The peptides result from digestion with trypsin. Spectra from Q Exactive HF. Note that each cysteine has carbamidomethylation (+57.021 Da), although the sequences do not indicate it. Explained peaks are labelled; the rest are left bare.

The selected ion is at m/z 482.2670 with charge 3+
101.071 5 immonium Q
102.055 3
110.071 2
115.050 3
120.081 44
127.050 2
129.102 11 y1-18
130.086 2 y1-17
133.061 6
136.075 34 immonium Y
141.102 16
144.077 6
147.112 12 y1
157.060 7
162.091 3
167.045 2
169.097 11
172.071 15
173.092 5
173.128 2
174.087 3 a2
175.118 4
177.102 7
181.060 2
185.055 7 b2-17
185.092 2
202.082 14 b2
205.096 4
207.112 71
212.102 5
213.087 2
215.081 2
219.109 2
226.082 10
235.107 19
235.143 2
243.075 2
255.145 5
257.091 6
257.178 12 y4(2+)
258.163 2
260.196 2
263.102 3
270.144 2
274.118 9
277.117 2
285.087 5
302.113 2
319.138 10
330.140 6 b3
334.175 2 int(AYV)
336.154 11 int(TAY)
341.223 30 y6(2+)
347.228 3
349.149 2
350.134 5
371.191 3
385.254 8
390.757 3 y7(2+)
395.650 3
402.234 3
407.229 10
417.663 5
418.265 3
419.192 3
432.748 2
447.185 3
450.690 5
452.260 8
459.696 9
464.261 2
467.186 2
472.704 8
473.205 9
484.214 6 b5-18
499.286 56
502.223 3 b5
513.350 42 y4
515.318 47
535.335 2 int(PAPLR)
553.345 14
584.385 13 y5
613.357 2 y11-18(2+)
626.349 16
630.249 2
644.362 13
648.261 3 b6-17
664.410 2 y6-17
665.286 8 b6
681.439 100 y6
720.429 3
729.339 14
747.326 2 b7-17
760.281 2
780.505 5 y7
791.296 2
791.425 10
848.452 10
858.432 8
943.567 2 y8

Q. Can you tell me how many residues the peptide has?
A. It contains 13 residues.

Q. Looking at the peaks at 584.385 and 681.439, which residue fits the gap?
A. Subtraction gives 97.054, which matches the residue mass of proline (P) (97.053).

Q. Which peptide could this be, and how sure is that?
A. SNQTAYVPAPLRK
Reliability: 99%
Likely interfering peptide: NGFEPASLK, charge 2, m/z 481.75; its peaks: 172.071 -> b2; 260.196 -> y2; 319.138 -> b3; 347.228 -> y3; 418.265 -> y4; 515.318 -> y5; 644.362 -> y6; 791.425 -> y7; 848.452 -> y8